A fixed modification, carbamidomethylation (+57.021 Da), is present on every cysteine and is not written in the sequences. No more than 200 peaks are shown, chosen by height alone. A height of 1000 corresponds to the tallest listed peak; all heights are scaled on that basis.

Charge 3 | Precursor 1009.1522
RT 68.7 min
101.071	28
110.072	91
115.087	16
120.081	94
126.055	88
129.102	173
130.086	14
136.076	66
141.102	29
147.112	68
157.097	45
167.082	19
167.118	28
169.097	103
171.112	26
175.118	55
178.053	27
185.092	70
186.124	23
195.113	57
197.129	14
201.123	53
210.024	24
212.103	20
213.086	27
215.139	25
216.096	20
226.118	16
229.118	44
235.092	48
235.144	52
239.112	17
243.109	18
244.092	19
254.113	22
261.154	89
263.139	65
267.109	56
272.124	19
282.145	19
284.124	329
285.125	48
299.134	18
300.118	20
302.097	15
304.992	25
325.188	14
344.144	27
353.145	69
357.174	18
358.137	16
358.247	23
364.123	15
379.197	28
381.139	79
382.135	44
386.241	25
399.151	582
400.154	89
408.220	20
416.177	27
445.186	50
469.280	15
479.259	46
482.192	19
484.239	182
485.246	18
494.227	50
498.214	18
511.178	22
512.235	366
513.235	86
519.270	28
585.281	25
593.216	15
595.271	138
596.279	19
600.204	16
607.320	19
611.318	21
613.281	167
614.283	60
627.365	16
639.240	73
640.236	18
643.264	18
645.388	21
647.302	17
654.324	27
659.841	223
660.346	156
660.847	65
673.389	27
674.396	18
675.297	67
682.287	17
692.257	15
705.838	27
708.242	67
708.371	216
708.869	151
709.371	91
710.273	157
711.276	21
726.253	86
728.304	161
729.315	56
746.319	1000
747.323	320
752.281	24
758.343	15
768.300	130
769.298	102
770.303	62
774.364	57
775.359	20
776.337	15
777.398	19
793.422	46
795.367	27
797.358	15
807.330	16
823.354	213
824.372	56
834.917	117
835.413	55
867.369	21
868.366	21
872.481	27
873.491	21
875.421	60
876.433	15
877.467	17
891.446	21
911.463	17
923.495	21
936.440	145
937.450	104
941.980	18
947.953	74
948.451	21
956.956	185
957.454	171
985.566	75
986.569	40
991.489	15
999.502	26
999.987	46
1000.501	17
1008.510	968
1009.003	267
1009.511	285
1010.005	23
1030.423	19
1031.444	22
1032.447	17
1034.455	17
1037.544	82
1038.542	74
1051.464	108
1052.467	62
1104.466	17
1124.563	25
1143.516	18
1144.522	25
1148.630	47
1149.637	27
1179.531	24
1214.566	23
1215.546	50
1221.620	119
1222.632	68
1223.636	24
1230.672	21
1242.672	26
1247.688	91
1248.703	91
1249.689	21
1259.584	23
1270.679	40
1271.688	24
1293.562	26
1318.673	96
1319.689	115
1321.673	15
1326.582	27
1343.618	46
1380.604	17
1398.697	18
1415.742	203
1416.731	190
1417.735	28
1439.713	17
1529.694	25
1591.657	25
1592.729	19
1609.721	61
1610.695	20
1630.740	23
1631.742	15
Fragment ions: y1 at 147.112, y2 at 261.154, y3 at 408.220, y4 at 479.259, y5 at 607.320, y7 at 793.422, y9 at 1037.544, y9^2 at 519.270, y10 at 1124.563, y11 at 1221.620, y11^2 at 611.318, y12 at 1318.673, y12^2 at 659.841, y13 at 1415.742, y13^2 at 708.371, b2 at 267.109, b3 at 382.135, b4 at 511.178, b5 at 639.240, b6 at 710.273, b7 at 823.354, b8 at 936.440, b9 at 1051.464, b10 at 1179.531, b11 at 1293.562, b12 at 1380.604, b14 at 1609.721, y1-18 at 129.102, y1-17 at 130.086, y13-17 at 1398.697, b3-18 at 364.123, b6-18 at 692.257, b9-17 at 1034.455, b12-17^2 at 682.287, b13-17^2 at 746.319, a2 at 239.112, a7 at 795.367, internal-PPS at 282.145, internal-LDQ at 357.174, internal-DQN at 358.137, internal-PPPS at 379.197, Q immonium at 101.071, H immonium at 110.072, F immonium at 120.081, y12^2 iso1 at 660.346, y12^2 iso2 at 660.847, y13^2 iso1 at 708.869, y13^2 iso2 at 709.371, b6 iso1 at 711.276, b8 iso1 at 937.450, y9 iso1 at 1038.542, b9 iso1 at 1052.467, y11 iso1 at 1222.632, y11 iso2 at 1223.636
Ranking: {"HEDEQALLDQNSQTPPPSPFSVQAFNK via the M+1 peak": "90%"}
Explained intensity: 34%
Cleavages seen: 22 of 26
From protein: E3 ubiquitin-protein ligase MYCBP2 (MYCBP2, O75592)
Position in protein: 2670-2696
Organism: Homo sapiens
Order taken from the database: H1-E2, Q13-T14, P19-F20, S21-V22

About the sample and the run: The sample under study is from Homo sapiens. The sample: material: colon tissue; method: LC-MS/MS, Q Exactive HF. Peptides were generated by digestion with trypsin. The peptide ions were fragmented by HCD.